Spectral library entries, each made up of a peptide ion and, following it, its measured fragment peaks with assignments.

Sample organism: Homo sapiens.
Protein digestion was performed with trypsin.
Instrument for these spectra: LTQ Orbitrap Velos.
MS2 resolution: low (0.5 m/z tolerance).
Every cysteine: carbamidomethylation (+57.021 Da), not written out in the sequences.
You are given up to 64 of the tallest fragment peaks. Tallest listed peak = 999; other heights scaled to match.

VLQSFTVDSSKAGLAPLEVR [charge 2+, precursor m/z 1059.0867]
516.20	116	y4
528.29	85	?
610.86	64	?
613.38	999	y5
614.33	255	y5 iso1
615.34	60	?
660.42	89	?
684.43	603	y6
685.45	139	y6 iso1
730.12	75	?
757.41	72	b7-H2O
758.19	98	b7-NH3
797.51	136	y7
829.78	115	?
845.77	131	y16(2+)
854.45	769	y8
855.35	188	y8 iso1
889.39	175	?
890.47	134	?
895.35	108	?
925.36	691	y9
926.47	291	y9 iso1
935.41	87	?
944.14	236	?
944.97	151	?
953.22	82	y18(2+)
954.19	66	?
977.28	93	b9
981.06	60	?
1009.47	71	y19(2+)
1028.37	117	?
1035.42	70	y10-H2O
1037.09	136	?
1041.06	293	?
1041.76	101	?
1050.12	117	precursor-H2O(2+)
1140.49	146	y11
1141.49	79	y11 iso1
1192.13	60	?
1209.47	69	y12-H2O
1227.56	985	y12
1228.53	331	y12 iso1
1245.39	94	b12-H2O
1246.48	163	b12-NH3
1263.33	139	b12
1264.06	138	?
1342.51	766	y13
1343.65	369	y13 iso1
1405.58	95	a14
1433.40	124	b14
1434.15	100	?
1441.70	228	y14
1442.75	76	y14 iso1
1486.51	140	b15-H2O
1487.54	76	?
1504.53	355	b15
1505.63	222	b15 iso1
1542.57	423	y15
1543.82	196	?
1689.76	64	y16
1843.77	124	b18
1844.69	81	b18 iso1
1943.48	76	?
1944.13	60	?
Estimated confidence: 99%

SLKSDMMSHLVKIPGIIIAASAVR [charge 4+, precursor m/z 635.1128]
432.32	382	y4
494.34	47	?
500.60	64	?
503.27	504	y5
504.08	86	y5 iso1
534.25	45	?
537.10	50	?
542.00	70	?
552.41	77	?
565.99	125	b10(2+)
574.39	712	y6
575.28	136	y6 iso1
580.19	471	b16(3+)
590.01	62	?
600.01	85	?
603.09	67	?
608.37	300	?
608.97	52	?
612.83	72	?
614.12	61	?
615.35	89	b11(2+)
617.85	999	b17(3+)
623.11	68	?
624.01	46	?
655.32	175	y13(2+)
656.15	153	?
665.36	168	?
669.70	247	?
670.58	60	?
679.12	998	b19(3+) or b12(2+)
679.98	84	?
683.56	52	?
687.54	272	y7
688.27	53	?
688.98	67	?
693.27	62	?
703.18	250	b20(3+)
704.37	56	?
711.19	50	?
719.06	213	?
727.12	132	b13-H2O(2+)
732.00	149	b21(3+)
736.93	63	?
739.19	54	?
743.41	356	?
747.60	367	?
749.85	44	?
759.59	51	?
760.75	50	?
767.81	75	?
788.55	89	b23(3+)
792.93	46	?
800.44	75	y8
807.23	54	?
821.04	50	?
840.99	66	?
849.75	51	?
869.36	86	b16(2+)
916.91	117	?
925.88	436	b17(2+)
940.55	73	?
962.24	63	?
982.92	67	?
1018.18	51	b19(2+)
Estimated confidence: 99%

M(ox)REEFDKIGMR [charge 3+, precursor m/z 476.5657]
175.06	52	y1
226.10	33	?
238.88	17	?
244.19	14	?
294.23	34	?
302.55	98	y5(2+)
303.41	20	?
306.07	23	y2
327.93	13	?
341.14	21	?
346.27	18	?
360.79	14	?
363.21	269	y3
364.16	21	y3 iso1
415.55	21	?
424.65	67	?
425.32	34	?
427.76	18	?
433.61	245	y7(2+)
434.34	34	?
440.16	16	?
442.24	20	?
444.41	18	?
446.44	77	?
448.71	15	?
449.48	159	?
454.17	14	?
455.30	999	?
456.16	16	?
458.34	45	?
459.27	88	y4-NH3
460.04	17	?
464.91	58	?
466.90	60	?
467.74	33	?
468.37	17	?
470.43	36	?
489.24	40	?
489.87	21	?
492.21	16	?
493.02	22	?
498.19	57	y8(2+)
499.00	15	?
501.30	43	?
515.43	14	?
519.34	33	?
524.25	90	b8-H2O(2+)
524.92	33	?
533.10	78	b8(2+)
533.73	25	?
562.11	151	b4
563.24	37	b4 iso1
604.04	40	?
613.51	18	?
627.33	16	?
645.18	22	?
709.21	97	b5
719.48	20	y6
720.40	15	?
760.22	38	?
761.36	17	?
824.24	194	b6
825.23	27	b6 iso1
952.42	47	b7
Estimated confidence: 99%

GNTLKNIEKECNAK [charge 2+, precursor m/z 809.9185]
368.13	77	b4-H2O
475.09	74	y4-NH3
485.46	74	?
492.27	176	y4
527.19	65	?
585.98	87	?
604.32	56	y5-NH3
617.09	91	?
617.85	100	?
621.26	250	y5
628.26	93	b6
643.18	78	?
653.18	66	?
654.48	72	?
658.60	67	?
662.25	65	?
664.39	87	?
665.35	76	?
672.52	163	?
674.15	94	?
676.42	57	?
682.26	248	?
690.41	258	?
702.10	63	?
706.13	89	?
708.56	134	?
719.27	93	?
724.51	111	y12(2+) or b7-NH3
728.14	158	?
729.32	77	?
737.22	159	?
741.39	158	b7
746.16	245	?
747.31	161	?
749.37	168	y6
755.46	63	?
764.33	95	?
765.59	113	?
773.34	107	?
774.33	91	?
775.27	62	?
776.78	105	?
783.94	99	?
787.92	71	?
791.61	632	?
792.49	999	?
793.53	55	?
797.92	100	?
801.05	962	precursor-H2O(2+)
861.55	70	?
870.31	119	b8
878.33	309	y7
879.08	56	?
991.36	303	y8
992.56	58	y8 iso1
1087.80	116	?
1088.54	123	?
1089.50	74	?
1105.42	407	y9
1106.56	107	y9 iso1
1109.40	69	b10-H2O
1127.22	66	?
1233.40	201	y10
1346.63	74	y11
Estimated confidence: 99%